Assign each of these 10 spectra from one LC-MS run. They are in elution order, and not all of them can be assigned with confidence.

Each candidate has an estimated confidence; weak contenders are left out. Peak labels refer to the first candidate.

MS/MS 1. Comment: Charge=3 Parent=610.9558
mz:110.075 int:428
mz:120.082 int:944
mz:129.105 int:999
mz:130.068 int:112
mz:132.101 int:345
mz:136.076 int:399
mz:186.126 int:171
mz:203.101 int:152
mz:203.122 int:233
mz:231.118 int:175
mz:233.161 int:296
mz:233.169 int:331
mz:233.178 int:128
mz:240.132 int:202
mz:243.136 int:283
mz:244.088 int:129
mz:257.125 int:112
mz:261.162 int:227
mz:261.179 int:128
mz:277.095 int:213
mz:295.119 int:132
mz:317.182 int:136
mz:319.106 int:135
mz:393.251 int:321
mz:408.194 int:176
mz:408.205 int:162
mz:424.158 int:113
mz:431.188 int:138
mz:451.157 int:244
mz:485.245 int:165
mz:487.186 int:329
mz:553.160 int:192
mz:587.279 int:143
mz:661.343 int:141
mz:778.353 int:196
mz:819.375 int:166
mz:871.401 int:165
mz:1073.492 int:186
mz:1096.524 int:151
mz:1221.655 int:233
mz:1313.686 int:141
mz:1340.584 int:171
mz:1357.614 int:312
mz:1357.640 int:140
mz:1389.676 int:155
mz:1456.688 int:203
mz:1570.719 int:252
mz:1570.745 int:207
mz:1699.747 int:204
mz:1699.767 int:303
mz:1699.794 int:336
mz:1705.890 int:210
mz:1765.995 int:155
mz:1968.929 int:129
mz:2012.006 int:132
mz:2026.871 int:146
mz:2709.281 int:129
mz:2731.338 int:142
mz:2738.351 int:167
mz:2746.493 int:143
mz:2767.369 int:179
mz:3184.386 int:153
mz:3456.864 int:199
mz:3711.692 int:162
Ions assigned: 132.101 y1 +I | 261.162 b2 +LF | 408.194 b3 +M[+15.9949] | 1357.614 b12 | 1456.688 b13 +V | 1570.719 b14 +N | 1699.767 b15 +E | 243.136 y2-H2O | 778.353 b7-H2O | 1340.584 b12-NH3 | 233.161 a2 | 317.182 internal-KTS | 120.082 imm(F)
Rank 1: LFM[+15.9949]ETSAKTSMNVNEI
Confidence in the match: 0.75
Alternative assignments: LFMETSAKTSM[+15.9949]NVNEI (prob. 0.15)
Neutral mass: 1829.846 Da

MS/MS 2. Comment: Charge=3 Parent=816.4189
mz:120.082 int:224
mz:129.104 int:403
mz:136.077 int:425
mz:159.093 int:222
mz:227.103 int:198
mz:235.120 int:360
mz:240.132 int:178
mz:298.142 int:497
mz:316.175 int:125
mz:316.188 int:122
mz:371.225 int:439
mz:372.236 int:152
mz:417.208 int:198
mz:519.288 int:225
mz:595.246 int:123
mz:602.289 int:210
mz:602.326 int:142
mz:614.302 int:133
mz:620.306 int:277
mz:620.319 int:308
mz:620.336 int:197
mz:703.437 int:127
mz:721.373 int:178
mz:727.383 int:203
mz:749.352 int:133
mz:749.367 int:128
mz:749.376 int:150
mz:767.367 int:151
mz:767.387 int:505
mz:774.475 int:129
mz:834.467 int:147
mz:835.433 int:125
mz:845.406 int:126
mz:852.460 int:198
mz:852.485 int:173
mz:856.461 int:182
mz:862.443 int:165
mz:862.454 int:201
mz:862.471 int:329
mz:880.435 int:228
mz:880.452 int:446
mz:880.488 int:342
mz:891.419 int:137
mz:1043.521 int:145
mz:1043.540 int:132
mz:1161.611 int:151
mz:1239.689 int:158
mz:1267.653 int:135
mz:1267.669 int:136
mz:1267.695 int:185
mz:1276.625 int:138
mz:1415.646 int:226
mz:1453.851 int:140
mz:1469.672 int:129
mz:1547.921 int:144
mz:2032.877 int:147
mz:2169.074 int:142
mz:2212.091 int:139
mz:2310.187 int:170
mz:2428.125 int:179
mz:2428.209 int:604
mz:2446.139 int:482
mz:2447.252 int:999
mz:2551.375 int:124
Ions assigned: 703.437 y6 | 774.475 y7 +A | 2310.187 y20 | 235.120 b2 +HP | 620.319 b6 | 767.387 b7 +F | 1043.540 b9 +LY | 316.175 b3-H2O | 749.376 b7-H2O | 862.454 b8-H2O | 2447.252 prec | 120.082 imm(F) | 136.077 imm(Y) | 159.093 imm(W)
Rank 1: HPVTGQFLYQDSNWASKVEKL
Confidence in the match: 0.90
Cleavages seen: 7 of 20
Neutral mass: 2446.235 Da

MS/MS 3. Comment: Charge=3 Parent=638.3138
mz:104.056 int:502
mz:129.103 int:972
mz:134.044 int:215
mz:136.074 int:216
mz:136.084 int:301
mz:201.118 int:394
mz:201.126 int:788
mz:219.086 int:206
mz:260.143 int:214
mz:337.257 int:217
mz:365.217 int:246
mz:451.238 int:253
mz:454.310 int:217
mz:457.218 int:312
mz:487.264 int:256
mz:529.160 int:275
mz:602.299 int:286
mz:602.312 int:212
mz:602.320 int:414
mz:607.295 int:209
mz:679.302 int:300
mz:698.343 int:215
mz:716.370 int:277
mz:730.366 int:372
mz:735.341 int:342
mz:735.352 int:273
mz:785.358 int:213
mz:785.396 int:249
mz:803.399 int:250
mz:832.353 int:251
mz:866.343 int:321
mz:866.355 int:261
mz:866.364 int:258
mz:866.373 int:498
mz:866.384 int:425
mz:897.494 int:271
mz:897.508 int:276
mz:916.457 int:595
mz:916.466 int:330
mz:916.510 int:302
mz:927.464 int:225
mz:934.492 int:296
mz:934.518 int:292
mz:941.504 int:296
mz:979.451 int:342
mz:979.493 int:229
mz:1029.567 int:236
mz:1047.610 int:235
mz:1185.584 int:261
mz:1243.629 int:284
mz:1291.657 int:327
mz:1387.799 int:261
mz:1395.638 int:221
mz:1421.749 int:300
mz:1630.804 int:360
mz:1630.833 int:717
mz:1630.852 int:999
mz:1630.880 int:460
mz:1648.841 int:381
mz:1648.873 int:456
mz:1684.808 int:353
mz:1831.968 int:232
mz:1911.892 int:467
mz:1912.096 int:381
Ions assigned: 134.044 y1 +D | 735.341 y6 | 866.373 y7 +M | 979.451 y8 +I | 1684.808 y14 | 934.492 b8 | 1648.873 b14 | 716.370 b6-H2O | 803.399 b7-H2O | 916.466 b8-H2O | 1029.567 b9-H2O | 1630.852 b14-H2O | 201.126 a2 | 136.074 imm(Y)
Rank 1: EVVDKYSLIMKVQDMD
Confidence in the match: 0.90
Cleavages seen: 6 of 15
Neutral mass: 1911.920 Da

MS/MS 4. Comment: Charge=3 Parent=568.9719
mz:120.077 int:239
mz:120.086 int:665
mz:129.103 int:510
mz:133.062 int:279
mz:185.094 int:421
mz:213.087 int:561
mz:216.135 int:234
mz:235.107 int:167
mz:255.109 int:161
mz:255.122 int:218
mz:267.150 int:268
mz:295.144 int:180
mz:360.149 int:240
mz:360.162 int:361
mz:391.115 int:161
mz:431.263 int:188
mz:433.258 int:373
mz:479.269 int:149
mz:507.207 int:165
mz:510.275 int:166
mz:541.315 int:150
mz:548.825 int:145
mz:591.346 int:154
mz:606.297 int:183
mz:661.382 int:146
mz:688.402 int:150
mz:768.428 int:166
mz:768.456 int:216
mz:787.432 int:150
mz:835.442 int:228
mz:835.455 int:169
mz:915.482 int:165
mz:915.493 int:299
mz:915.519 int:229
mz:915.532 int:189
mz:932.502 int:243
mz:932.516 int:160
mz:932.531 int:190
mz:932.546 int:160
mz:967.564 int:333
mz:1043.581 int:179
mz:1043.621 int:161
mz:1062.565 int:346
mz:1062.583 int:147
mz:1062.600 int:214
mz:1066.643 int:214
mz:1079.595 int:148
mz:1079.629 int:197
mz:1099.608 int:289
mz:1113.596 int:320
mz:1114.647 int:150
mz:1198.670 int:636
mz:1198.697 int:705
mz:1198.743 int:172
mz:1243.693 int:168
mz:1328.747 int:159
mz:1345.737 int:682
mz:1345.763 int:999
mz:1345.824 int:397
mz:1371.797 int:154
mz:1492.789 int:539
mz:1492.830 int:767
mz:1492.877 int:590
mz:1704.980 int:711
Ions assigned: 133.062 y1 +N | 431.263 y4 +KAV | 216.135 y4++ | 787.432 y7 +EVQ | 1099.608 y10 +VRG | 1198.697 y11 +V | 1345.763 y12 +F | 1492.830 y13 +F | 213.087 b2 +DP | 606.297 b5 +FFV | 541.315 y10-H2O++ | 591.346 y11-NH3++ | 1328.747 y12-NH3 | 185.094 a2
Rank 1: DPFFVVRGEVQKAVN
Confidence in the match: 0.99
Cleavages seen: 7 of 14
Neutral mass: 1703.894 Da

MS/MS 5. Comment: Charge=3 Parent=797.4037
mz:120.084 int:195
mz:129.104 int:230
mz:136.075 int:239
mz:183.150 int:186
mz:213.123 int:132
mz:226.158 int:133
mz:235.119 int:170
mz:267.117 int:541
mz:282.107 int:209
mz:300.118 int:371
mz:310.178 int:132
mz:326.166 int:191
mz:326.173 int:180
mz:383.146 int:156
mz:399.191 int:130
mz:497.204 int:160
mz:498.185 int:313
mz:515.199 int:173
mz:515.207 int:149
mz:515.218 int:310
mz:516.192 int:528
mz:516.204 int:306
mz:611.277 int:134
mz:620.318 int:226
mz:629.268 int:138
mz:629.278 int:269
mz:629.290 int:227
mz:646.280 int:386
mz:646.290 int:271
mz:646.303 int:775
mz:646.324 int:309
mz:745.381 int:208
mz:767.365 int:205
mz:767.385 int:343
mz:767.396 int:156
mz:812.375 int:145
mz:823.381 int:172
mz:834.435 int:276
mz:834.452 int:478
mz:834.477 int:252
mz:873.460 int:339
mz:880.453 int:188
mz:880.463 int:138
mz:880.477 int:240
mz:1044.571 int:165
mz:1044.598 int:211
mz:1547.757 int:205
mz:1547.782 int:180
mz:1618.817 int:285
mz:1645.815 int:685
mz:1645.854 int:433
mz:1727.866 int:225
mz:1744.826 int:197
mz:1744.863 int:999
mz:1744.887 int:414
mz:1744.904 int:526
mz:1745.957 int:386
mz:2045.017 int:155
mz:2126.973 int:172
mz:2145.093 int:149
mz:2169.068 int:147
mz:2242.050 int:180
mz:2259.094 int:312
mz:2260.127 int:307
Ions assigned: 646.303 y6 | 745.381 y7 +V | 226.158 b2 +KP | 834.452 b7 | 1044.598 b9 +PL | 1645.815 b15 | 1744.887 b16 +V | 2259.094 b21 | 629.278 y6-NH3 | 1727.866 b16-NH3 | 2242.050 b21-NH3 | 282.107 internal-PSD-H2O | 300.118 internal-PSD | 326.173 internal-PLD | 399.191 internal-VPSD | 515.207 internal-PSDTN
Rank 1: KPGKEFFPLDESGNVVPSDTNI
Confidence in the match: 0.90
Cleavages seen: 6 of 21
Neutral mass: 2389.189 Da

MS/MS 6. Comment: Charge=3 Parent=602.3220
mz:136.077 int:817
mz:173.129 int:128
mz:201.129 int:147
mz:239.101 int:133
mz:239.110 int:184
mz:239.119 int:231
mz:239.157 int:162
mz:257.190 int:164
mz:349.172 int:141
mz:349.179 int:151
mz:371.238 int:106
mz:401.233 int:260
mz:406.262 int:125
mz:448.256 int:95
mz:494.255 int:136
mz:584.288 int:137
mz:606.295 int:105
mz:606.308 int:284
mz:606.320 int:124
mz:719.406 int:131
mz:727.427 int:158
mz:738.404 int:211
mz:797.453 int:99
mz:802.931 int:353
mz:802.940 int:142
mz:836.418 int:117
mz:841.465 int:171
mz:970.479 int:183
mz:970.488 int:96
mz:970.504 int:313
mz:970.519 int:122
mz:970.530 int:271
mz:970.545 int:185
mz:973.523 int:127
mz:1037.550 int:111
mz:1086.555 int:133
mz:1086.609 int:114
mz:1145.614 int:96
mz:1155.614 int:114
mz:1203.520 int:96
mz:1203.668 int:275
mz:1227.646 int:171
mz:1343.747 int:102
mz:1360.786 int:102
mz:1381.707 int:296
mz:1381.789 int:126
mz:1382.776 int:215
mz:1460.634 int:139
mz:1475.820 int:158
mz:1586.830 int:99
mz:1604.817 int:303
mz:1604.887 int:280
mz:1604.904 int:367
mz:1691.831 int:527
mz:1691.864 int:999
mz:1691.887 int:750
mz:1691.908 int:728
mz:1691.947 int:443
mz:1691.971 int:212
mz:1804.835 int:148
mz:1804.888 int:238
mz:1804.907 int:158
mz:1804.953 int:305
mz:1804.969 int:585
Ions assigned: 349.172 y3 +SDK | 606.308 y6 +SAV | 719.406 y7 +I | 1360.786 y13 | 1475.820 y14 +D | 738.404 y14++ | 1604.817 y15 +E | 802.931 y15++ | 1691.887 y16 +S | 973.523 y10-NH3 | 1343.747 y13-NH3 | 1586.830 y15-H2O | 173.129 a2 | 1804.969 prec
Rank 1: ISEDTIRASLISAVSDK
Confidence in the match: 0.90
Cleavages seen: 7 of 16
Neutral mass: 1803.944 Da

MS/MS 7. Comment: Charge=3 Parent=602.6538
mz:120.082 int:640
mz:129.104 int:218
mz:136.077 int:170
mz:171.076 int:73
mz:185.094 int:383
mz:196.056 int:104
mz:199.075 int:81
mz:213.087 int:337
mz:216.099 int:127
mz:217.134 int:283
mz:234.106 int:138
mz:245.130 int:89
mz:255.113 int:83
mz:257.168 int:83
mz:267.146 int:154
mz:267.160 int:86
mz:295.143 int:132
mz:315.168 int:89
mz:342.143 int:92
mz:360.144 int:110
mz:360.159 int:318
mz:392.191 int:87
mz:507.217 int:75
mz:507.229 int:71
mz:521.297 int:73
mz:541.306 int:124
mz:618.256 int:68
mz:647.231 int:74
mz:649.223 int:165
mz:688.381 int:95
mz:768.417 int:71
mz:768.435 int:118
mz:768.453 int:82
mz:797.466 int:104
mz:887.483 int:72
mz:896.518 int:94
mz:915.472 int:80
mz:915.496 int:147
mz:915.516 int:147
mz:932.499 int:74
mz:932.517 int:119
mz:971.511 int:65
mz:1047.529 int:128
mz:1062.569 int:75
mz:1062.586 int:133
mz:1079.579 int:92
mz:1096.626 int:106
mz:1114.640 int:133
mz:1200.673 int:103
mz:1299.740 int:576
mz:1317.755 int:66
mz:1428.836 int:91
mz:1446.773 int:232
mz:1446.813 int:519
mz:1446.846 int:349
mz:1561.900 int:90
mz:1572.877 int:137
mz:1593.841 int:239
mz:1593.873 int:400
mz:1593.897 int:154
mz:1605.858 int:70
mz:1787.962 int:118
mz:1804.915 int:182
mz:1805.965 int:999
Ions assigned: 234.106 y2 +NT | 1200.673 y11 | 1299.740 y12 +V | 1446.813 y13 +F | 1593.873 y14 +F | 213.087 b2 +DP | 360.159 b3 +F | 507.229 b4 +F | 1047.529 b9 | 1572.877 b14 | 216.099 y2-H2O | 315.168 y3-H2O | 342.143 b3-H2O | 185.094 a2 | 1805.965 prec | 120.082 imm(F)
Rank 1: DPFFVVRGEVQKAVNT
Confidence in the match: 0.90
Cleavages seen: 6 of 15
Neutral mass: 1804.940 Da

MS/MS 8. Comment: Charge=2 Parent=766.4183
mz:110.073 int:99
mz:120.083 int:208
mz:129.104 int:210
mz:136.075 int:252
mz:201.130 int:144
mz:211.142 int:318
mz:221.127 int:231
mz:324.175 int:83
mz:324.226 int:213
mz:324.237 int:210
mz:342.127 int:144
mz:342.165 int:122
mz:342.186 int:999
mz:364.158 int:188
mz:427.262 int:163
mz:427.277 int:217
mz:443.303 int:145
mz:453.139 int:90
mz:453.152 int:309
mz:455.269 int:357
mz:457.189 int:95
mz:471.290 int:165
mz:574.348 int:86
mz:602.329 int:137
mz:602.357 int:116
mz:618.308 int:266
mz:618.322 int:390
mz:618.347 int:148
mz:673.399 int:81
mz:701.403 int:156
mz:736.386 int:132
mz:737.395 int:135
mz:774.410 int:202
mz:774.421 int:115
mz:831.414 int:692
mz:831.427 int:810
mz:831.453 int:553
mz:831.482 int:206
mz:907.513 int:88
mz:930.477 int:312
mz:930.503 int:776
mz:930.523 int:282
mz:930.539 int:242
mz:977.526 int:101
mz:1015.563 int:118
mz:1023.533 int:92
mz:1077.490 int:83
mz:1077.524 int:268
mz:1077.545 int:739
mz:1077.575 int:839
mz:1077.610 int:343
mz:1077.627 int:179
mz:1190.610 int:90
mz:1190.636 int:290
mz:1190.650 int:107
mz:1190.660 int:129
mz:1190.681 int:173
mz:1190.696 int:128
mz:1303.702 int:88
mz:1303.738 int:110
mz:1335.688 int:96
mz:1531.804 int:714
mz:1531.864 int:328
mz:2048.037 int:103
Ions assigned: 618.322 y6 | 774.410 y8 +GV | 831.427 y9 +G | 930.503 y10 +V | 1077.575 y11 +F | 1190.650 y12 +I | 1303.738 y13 +L | 342.186 b3 +MPL | 455.269 b4 +I | 602.329 b5 +F | 701.403 b6 +V | 324.175 b3-H2O | 427.277 a4 | 324.226 internal-PLI | 120.083 imm(F)
Rank 1: MPLIFVGGVPRSGTT
Confidence in the match: 0.99
Cleavages seen: 7 of 14
Neutral mass: 1530.822 Da

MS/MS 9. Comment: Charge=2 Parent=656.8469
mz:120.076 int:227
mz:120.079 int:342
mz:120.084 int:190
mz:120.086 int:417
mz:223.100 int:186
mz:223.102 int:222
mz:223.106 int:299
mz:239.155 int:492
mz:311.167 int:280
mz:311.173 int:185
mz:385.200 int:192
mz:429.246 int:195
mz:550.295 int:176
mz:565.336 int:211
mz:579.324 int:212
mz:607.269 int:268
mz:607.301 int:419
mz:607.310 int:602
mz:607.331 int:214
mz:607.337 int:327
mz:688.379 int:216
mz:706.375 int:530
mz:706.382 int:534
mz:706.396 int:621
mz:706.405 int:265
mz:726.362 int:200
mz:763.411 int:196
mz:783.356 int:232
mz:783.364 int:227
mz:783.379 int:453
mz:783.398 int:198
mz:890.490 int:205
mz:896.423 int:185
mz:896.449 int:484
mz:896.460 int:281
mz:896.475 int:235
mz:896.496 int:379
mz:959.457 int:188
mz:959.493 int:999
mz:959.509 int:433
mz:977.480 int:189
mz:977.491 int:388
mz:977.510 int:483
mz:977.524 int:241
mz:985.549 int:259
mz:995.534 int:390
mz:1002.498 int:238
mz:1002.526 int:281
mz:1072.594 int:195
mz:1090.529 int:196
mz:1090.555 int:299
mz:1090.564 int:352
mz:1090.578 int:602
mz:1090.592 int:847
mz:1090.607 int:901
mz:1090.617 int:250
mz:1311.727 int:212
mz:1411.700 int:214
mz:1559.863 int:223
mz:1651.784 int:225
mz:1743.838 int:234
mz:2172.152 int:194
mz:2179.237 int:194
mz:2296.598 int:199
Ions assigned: 223.106 y2 +FG | 706.375 y7 | 763.411 y8 +G | 1002.526 y11 +PAA | 311.173 b4 | 550.295 b7 +PAA | 607.310 b8 +G | 706.382 b9 +V | 890.490 b11 +PS | 977.510 b12 +S | 1090.592 b13 +L | 688.379 b9-H2O | 959.493 b12-H2O | 1072.594 b13-H2O | 579.324 a8 | 120.079 imm(F)
Rank 1: GPGVPAAGVPSSLFG
Confidence in the match: 0.99
Cleavages seen: 7 of 14
Neutral mass: 1311.679 Da

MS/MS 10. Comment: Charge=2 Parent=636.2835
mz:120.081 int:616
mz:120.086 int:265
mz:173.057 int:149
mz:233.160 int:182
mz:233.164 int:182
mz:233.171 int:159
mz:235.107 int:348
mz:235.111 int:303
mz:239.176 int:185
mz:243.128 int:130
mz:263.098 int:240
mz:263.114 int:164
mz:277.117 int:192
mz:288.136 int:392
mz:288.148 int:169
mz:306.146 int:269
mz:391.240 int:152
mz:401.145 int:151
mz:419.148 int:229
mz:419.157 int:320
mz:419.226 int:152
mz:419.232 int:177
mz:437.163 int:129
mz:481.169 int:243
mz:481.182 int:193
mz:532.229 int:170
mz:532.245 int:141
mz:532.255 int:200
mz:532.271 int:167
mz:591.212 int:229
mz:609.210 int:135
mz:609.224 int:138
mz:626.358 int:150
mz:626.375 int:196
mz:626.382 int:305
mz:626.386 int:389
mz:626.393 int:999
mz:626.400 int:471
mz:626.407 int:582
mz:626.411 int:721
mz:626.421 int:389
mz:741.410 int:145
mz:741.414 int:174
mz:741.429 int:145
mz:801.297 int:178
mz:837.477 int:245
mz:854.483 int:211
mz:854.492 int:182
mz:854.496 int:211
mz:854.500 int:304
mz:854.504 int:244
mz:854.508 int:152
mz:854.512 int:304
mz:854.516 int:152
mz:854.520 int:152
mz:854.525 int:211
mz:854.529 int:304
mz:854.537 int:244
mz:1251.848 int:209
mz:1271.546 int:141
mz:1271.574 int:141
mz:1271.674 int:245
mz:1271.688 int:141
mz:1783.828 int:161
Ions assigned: 277.117 y3 +SGN | 481.169 y5 +TC | 609.224 y6 +Q | 263.098 b2 +DF | 437.163 b4 +SS | 173.057 y2-NH3 | 591.212 y6-H2O | 419.157 b4-H2O | 532.245 b5-H2O | 235.107 a2 | 1271.546 prec | 120.081 imm(F)
Rank 1: DFSSIIQTCSGN
Confidence in the match: 0.90
Cleavages seen: 5 of 11
Neutral mass: 1270.552 Da

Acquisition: The biological source of the sample is Homo sapiens. The sample: run type: fraction series; strain: IHW09090; material: HLA-homozygous B lymphoblastoid cells; medium: RPMI with 15% fetal bovine serum and sodium pyruvate; extract: HLA-DQ-bound peptides (SPVL3 antibody affinity eluate); fraction: RP-HPLC fraction 23. Which protease was used? None; the peptides were measured undigested. Measured on TripleTOF 5600.